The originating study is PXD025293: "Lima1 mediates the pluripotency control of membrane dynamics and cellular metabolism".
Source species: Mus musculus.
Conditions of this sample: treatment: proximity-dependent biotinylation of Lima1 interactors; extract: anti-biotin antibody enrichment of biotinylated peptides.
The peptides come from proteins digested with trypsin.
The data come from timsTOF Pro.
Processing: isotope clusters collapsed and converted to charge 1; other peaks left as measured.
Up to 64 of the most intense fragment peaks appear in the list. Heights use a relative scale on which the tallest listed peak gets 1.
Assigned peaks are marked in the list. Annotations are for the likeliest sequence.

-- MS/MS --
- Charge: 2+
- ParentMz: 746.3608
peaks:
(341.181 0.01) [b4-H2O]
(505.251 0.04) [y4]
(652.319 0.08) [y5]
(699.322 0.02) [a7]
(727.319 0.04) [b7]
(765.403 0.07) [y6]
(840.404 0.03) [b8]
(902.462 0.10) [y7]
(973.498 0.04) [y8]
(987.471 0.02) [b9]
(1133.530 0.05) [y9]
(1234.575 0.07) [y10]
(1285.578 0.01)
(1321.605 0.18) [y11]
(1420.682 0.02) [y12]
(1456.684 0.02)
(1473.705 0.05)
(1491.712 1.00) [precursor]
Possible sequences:
1) AVSTC(+57.02)AHLFWSGR, 0.99
Monoisotopic mass: 1490.7089 Da | Error: -1.2 ppm | Cleavages seen: 9 of 12 | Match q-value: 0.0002 | Taxon: Mus musculus | Measured neutral mass: 1490.707 Da